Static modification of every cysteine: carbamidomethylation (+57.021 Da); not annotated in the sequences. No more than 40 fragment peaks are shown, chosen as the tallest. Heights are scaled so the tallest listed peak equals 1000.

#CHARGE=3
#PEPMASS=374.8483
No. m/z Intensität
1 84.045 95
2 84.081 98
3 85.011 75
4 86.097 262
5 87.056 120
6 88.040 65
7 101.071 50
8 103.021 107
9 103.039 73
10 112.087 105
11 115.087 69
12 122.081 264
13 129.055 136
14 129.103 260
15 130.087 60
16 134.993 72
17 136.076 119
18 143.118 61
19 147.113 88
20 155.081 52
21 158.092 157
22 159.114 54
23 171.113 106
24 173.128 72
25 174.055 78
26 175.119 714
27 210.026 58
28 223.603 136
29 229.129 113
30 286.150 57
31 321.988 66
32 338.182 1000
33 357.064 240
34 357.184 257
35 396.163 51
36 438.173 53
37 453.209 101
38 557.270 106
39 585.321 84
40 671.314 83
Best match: NNSRPTDYR (highly likely)
PTMs: none
Molecular formula: C45H71N17O17
Theoretical neutral mass: 1121.5214 Da
Intensity explained: 41%
Bonds covered: 3 of 8
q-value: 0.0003
Protein: Nuclear polyadenylated RNA-binding protein 3 (NAB3, P38996)
Organism: Saccharomyces cerevisiae
Observed mass: 1121.523 Da
Annotation:
87.056  a1
88.040  Imm-D
112.087  Imm-R-NH3
136.076  Imm-Y
158.092  y1-NH3
175.119  y1
338.182  y2
453.209  y3

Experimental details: Organisms in this study: Chlamydomonas reinhardtii and Saccharomyces cerevisiae. Recorded for this sample: material: cell lysate; medium: full medium with 2% glucose; extract: GFP-Trap co-immunoprecipitation, on-bead tryptic digest. The protein sample was treated with trypsin for digestion. Mass spectrometer used: Q Exactive HF. Charge deconvolution was applied to those fragments whose charge was readable.